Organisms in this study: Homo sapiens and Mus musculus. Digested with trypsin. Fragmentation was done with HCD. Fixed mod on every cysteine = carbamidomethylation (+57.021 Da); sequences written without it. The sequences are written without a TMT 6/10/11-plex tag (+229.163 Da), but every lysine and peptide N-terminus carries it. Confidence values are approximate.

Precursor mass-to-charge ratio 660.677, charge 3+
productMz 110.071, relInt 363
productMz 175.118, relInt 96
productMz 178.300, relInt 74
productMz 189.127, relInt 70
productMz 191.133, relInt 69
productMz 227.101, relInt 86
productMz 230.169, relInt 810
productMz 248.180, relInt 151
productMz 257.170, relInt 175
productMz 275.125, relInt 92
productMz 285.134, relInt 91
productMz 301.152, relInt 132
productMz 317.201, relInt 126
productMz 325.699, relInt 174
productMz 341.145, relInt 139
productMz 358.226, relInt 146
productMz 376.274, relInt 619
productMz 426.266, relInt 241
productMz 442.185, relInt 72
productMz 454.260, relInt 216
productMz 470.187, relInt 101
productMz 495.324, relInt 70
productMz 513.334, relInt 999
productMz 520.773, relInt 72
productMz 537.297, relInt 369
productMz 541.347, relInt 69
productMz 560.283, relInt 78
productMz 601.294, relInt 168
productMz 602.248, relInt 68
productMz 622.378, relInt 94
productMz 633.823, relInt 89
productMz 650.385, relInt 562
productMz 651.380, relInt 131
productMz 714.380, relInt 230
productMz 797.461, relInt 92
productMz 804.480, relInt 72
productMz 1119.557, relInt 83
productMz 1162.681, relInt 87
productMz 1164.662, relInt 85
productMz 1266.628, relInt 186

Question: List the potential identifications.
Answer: SHM(+15.99)IPENEFHHK
Estimated probability: 99%

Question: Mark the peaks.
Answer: immonium H at 110.071, int. PE at 227.101, intact tag at 230.169, y2^2 at 257.170, int. HH at 275.125, int. FH at 285.134, b3^2 at 301.152, b1 at 317.201, y3^2 at 325.699, int. PEN at 341.145, y1 at 376.274, a2 at 426.266, b2 at 454.260, int. PENE at 470.187, y2-18 at 495.324, y2 at 513.334, y6^2 at 520.773, b3-64 at 537.297, b3 at 601.294, y8^2 at 633.823, y3 at 650.385, b4 at 714.380, y4 at 797.461, b8-64 at 1119.557, y8 at 1266.628